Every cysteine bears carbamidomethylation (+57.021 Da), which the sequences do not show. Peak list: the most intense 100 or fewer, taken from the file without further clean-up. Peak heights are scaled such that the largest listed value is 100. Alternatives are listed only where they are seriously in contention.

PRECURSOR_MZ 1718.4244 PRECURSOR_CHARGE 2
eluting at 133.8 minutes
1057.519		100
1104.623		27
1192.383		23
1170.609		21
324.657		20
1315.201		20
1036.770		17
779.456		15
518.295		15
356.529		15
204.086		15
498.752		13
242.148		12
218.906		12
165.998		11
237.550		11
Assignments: 1057.519 -> y9; 1170.609 -> y10 +L; 242.148 -> b3 +VAA; 518.295 -> b5 +YL; 1104.623 -> b10
Call: VAAYLVLMKDPQPAELAQLAAALPIEEDQQAK at M+1
Estimated probability: 0.60
Precursor neutral mass: 3434.834 Da (M+1 peak)

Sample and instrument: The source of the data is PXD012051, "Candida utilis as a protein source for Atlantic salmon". The sample was obtained from Salmo salar. Sample details: material: blood plasma. Proteolysis: trypsin. Run on Q Exactive.